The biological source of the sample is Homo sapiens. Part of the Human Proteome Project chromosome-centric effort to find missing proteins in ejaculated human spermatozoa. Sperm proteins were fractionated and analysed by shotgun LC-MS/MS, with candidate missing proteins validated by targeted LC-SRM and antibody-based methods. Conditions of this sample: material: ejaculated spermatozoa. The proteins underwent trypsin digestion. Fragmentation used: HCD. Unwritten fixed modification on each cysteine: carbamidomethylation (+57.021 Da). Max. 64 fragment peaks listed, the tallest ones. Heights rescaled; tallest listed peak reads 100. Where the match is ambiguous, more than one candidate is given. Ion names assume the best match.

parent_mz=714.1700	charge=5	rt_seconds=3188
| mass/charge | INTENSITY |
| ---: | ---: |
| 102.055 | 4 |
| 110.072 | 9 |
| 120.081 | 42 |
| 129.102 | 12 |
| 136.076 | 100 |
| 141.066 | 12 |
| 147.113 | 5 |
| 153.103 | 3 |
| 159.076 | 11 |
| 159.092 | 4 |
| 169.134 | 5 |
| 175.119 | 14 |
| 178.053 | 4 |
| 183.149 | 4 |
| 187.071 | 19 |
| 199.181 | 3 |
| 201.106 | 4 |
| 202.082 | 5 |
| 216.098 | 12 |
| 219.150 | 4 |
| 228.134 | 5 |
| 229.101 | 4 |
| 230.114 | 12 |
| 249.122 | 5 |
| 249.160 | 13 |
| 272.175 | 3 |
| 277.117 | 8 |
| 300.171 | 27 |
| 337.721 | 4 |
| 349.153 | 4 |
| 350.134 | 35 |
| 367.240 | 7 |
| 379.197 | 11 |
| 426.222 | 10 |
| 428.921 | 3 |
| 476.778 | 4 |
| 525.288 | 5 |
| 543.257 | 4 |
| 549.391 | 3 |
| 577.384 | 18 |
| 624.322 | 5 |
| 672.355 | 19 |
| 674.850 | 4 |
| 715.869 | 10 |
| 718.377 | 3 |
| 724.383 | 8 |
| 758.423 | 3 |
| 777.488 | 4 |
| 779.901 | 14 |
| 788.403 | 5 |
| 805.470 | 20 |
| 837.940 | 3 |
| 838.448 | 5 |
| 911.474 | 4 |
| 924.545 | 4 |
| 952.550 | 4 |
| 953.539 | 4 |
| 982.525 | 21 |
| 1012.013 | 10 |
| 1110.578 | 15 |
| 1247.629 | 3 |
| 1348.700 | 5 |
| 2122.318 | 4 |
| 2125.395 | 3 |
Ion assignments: y1 +R at 175.12, y3 +NH at 426.22, y4 +V at 525.29, y5 +F at 672.36, y9 at 982.53, y10 +Q at 1110.58, y11 +H at 1247.63, y11++ at 624.32, y12 +T at 1348.70, y12++ at 674.85, y13++ +V at 724.38, y14++ +Q at 788.40, y15++ +V at 837.94, y16++ +F at 911.47, y18++ +SN at 1012.01, b2 +GE at 187.07, b3 +Y at 350.13, y13-NH3++ at 715.87, y14-NH3++ at 779.90, a2 at 159.08, PM-CO internal at 201.11, SN internal at 202.08, VQ internal at 228.13, PM internal at 229.10, FE-CO internal at 249.12, FE internal at 277.12, PLRPL internal at 577.38, imm(E) at 102.06, imm(H) at 110.07, imm(F) at 120.08, imm(Y) at 136.08, y15++ M+1 at 838.45
First choice: GEYLPLRPLPMFESNFVQVTHQGGPVFVNHR selected as M+1
Reliability: probable, 90%
PTMs: none; Formula: C164H245N45O43S; Calculated monoisotopic mass: 3564.8089 Da; Intensity explained: 67%; Bonds covered: 15 of 30; Taxon: Homo sapiens; Observed mass: 3565.814 Da (M+1 peak)